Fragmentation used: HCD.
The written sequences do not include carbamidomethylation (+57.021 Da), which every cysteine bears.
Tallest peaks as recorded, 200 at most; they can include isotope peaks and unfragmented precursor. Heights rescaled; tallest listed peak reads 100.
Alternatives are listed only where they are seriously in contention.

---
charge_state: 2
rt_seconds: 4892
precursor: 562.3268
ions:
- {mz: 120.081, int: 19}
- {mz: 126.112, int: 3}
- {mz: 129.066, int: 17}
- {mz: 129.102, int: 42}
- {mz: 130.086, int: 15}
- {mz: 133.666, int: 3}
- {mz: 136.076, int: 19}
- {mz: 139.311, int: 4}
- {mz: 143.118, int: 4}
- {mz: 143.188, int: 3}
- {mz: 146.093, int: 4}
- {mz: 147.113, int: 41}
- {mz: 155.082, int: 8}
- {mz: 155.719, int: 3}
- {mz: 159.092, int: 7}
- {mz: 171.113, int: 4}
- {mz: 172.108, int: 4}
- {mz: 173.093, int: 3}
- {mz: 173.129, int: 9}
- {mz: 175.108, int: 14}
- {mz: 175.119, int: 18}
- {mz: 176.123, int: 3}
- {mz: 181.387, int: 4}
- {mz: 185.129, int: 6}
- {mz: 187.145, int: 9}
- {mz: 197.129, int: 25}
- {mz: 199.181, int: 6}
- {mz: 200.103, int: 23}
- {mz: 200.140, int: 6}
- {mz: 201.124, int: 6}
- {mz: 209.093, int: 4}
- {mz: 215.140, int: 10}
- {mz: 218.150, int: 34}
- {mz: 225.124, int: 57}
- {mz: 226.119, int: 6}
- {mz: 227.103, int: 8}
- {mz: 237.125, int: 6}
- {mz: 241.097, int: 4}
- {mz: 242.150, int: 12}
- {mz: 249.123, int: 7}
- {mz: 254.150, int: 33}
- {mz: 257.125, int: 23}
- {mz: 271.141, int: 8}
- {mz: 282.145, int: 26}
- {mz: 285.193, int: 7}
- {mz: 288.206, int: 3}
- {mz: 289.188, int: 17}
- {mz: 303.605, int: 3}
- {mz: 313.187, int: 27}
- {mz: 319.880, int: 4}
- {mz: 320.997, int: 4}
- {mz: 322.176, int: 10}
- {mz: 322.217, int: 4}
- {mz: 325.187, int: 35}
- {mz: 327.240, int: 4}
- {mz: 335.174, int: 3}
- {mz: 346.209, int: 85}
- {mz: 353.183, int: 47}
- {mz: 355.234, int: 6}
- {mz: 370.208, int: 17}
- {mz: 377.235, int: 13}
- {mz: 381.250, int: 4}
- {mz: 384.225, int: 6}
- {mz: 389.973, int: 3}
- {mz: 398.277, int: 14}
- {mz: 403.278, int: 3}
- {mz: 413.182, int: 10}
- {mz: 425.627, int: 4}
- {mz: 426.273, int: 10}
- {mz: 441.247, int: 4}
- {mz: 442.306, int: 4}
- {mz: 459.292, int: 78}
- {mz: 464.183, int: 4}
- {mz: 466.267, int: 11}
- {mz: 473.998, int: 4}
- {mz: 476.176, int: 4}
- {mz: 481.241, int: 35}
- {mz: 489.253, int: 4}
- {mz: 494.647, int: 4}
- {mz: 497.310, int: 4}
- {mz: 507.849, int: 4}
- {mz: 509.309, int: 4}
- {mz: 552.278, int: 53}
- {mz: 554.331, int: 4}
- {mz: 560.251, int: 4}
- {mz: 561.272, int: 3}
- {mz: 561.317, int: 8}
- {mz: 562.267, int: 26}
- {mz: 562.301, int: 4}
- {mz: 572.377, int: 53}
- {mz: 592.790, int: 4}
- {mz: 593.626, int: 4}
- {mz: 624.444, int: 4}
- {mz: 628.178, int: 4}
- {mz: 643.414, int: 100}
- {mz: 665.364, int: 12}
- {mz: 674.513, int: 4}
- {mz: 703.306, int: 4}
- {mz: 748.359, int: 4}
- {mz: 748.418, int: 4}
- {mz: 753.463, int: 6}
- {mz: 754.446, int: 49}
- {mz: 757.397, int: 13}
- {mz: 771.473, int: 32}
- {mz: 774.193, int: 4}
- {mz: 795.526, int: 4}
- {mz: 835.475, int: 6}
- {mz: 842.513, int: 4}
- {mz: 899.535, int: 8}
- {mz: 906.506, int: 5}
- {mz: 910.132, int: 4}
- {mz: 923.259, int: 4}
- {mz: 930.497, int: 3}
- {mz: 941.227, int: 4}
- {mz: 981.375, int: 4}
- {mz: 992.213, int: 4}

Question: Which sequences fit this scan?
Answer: [Gln->pyro-Glu]-QLGAQALLGAAK
P(correct): 99%

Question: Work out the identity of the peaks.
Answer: y1 = 147.113; y2 = 218.150; y3 = 289.188; y4 = 346.209; y5 = 459.292; y6 = 572.377; y7 = 643.414; y8 = 771.473; y9 = 842.513; y10 = 899.535; b2 = 225.124; b3 = 282.145; b4 = 353.183; b5 = 481.241; b6 = 552.278; b7 = 665.364; b9 = 835.475; b10 = 906.506; y1-H2O = 129.102; y1-NH3 = 130.086; y2-H2O = 200.140; y2-NH3 = 201.124; y8-NH3 = 754.446; b4-H2O = 335.174; a2 = 197.129; a3 = 254.150; a4 = 325.187; internal GA = 129.066; internal LG-CO = 143.118; internal LG = 171.113; internal AQ-CO = 172.108; internal AL = 185.129; internal AQ = 200.103; internal LGA = 242.150; internal GAQ = 257.125; internal AQA = 271.141; internal QAL = 313.187; internal ALLG = 355.234; internal LGAQ = 370.208; internal AQAL = 384.225; internal QALL = 426.273

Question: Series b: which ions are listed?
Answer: b2, b3, b4, b5, b6, b7, b9 and b10.

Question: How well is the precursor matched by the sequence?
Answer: Calculated m/z: 562.3271; error: -0.6 ppm.

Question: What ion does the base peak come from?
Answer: Ion y7 is the peak at m/z 643.414: the last 7 residues (ALLGAAK), charge 1+.